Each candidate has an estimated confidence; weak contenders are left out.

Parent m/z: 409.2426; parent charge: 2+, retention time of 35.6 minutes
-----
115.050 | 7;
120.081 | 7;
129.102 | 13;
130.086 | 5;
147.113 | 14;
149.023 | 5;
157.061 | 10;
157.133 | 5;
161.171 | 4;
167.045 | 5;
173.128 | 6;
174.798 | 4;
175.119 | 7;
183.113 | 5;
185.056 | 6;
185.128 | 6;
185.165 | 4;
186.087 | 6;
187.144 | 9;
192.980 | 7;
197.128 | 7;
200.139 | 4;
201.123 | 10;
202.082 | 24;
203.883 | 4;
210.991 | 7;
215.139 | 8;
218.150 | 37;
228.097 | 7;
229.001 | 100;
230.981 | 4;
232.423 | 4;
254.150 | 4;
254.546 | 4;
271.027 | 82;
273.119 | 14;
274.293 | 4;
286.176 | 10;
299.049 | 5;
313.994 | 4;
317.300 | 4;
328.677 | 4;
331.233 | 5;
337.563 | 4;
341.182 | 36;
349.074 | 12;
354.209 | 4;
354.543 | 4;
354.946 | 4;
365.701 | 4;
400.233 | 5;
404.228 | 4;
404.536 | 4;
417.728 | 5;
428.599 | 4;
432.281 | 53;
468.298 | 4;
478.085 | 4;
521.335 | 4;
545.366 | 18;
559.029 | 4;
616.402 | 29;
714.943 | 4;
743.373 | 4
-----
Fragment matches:
m/z 432.281: y4
m/z 218.150: y2
m/z 616.402: y6
m/z 202.082: b2
m/z 545.366: y5
m/z 273.119: b3
m/z 147.113: y1
m/z 129.102: y1-18
m/z 286.176: int(AIT)
m/z 201.123: y2-17
m/z 185.056: b2-17
m/z 400.233: parent-18(2+)
m/z 130.086: y1-17
m/z 331.233: y3
m/z 200.139: y2-18
Leading candidate: SNAITIAK [99%]
Mods: none; Formula: C35H64N10O12; Error: +0.2 ppm; Intensity explained: 35%; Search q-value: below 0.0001; Source protein: MGS-like domain-containing protein (CHLRE_12g537581v5, A0A2K3D597); Order taken from the database: S1-N2

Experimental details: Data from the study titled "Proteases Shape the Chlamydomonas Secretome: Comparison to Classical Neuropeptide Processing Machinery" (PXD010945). Sample: Chlamydomonas reinhardtii. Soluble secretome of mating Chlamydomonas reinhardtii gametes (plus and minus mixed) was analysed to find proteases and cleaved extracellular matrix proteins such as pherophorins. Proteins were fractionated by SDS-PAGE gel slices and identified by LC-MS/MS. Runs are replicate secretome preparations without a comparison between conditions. Experimental condition: material: soluble secretome of mating gametes; extract: SDS-PAGE gel slice, tryptic digest. The sample was digested using trypsin. Spectrometer: Orbitrap Fusion.